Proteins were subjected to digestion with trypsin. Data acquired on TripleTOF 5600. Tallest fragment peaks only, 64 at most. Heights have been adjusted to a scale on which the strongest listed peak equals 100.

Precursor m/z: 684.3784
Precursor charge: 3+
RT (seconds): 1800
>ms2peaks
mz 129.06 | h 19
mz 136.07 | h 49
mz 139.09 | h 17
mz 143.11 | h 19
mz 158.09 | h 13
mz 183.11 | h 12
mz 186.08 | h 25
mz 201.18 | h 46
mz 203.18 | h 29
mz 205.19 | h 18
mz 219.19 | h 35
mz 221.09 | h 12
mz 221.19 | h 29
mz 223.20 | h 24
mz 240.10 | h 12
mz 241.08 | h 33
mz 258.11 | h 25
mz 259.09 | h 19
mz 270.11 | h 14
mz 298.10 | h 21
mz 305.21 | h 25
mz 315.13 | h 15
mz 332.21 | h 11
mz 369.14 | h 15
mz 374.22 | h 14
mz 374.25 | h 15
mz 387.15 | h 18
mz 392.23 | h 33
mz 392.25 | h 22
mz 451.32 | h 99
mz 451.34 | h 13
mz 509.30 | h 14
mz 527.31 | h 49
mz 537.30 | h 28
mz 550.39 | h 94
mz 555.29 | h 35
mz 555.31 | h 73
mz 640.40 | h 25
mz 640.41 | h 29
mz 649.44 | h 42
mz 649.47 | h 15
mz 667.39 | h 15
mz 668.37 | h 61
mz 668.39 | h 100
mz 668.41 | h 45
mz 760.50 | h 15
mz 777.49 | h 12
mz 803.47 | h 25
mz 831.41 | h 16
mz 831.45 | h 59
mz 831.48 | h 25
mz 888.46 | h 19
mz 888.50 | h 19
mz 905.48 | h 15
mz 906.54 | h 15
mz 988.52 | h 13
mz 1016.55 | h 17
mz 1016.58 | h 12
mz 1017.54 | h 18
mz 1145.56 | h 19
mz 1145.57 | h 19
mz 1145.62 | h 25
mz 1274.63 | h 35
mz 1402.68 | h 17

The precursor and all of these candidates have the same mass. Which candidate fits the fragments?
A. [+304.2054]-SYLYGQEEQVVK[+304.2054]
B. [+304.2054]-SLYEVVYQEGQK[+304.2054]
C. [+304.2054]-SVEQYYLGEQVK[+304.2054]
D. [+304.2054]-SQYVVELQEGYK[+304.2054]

Select A ([+304.2054]-SYLYGQEEQVVK[+304.2054]). Tally of matched b and y ions: 12 for A, 2 for B, 2 for C and 1 for D.

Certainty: 99%
Ions assigned: 668.39 (b3) | 451.32 (y1) | 550.39 (y2) | 555.31 (b2) | 831.45 (b4) | 527.31 (a2) | 136.07 (immonium Y) | 1274.63 (b8) | 537.30 (b2-H2O) | 640.40 (a3) | 1145.57 (b7) | 259.09 (int EE) | 888.46 (b5) | 387.15 (int QEE) | 1402.68 (b9) | 1016.55 (b6) | 315.13 (int GQE) | 369.14 (int QEE-H2O) | 649.47 (y3) | 760.50 (y4-NH3) | 906.54 (y5) | 509.30 (y6-H2O^2+) | 221.09 (int YG)